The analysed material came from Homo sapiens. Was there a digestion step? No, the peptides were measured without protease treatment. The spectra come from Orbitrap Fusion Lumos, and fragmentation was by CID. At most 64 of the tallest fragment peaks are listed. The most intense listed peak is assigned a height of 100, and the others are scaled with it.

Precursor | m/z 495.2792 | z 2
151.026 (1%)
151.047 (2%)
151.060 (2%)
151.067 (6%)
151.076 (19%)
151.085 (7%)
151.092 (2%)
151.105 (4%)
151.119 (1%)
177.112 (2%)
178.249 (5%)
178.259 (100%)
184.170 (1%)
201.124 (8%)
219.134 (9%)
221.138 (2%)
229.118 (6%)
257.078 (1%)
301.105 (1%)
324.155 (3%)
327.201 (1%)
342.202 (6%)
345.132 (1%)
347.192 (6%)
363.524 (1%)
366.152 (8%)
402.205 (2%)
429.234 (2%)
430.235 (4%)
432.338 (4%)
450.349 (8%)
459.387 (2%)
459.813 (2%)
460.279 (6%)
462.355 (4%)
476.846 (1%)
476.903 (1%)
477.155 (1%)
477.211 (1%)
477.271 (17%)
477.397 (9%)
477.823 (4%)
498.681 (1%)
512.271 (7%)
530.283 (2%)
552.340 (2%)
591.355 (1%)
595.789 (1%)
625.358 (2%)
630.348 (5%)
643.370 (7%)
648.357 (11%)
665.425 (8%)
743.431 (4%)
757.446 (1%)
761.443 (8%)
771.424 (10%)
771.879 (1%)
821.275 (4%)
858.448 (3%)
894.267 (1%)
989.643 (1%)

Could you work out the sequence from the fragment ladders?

The precursor ion (m/z 495.2792, charge 2+) has a neutral mass of 988.544 Da.

Beginning at water plus a proton (19.018), read the y ions from the C-terminus:
y2 219.134: +200.116 = maybe L/I + S, or T + V; order not shown
y3 347.192: +128.058 = Q
y4 460.279: +113.087 = L/I
y6 648.357: +188.078 = maybe G + M, or S + T; order not shown
y7 761.443: +113.086 = L/I
The whole peptide (MH+) lies 228.11 above the last y ion, matching maybe D + L/I, or E + V, or M + P; order not shown

We read the b series from the N-terminus, starting from a proton (1.007):
b2 229.118: +228.111 = maybe D + L/I, or E + V, or M + P; order not shown
b3 342.202: +113.084 = L/I
b4 429.234: +87.032 = S
b5 530.283: +101.049 = T
b6 643.370: +113.087 = L/I
b7 771.424: +128.054 = Q
b8 858.448: +87.024 = S
Going from the last b ion to the whole peptide (MH+ minus water): 113.09 = L/I

From these steps alone: (228.111 Da)LSTLQSL. Any L could be I.

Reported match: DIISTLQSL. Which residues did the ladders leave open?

228.111 = DI (calculated 228.111)
Calculated mass 988.544 Da; observed 988.544 Da.

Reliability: 99%
Interpreted peaks: 201.12 (a2); 219.13 (y2); 229.12 (b2); 342.20 (b3); 347.19 (y3); 429.23 (b4); 460.28 (y4); 512.27 (b5-H2O); 530.28 (b5); 625.36 (b6-H2O); 630.35 (y6-H2O); 643.37 (b6); 648.36 (y6); 743.43 (y7-H2O); 761.44 (y7); 771.42 (b7); 858.45 (b8)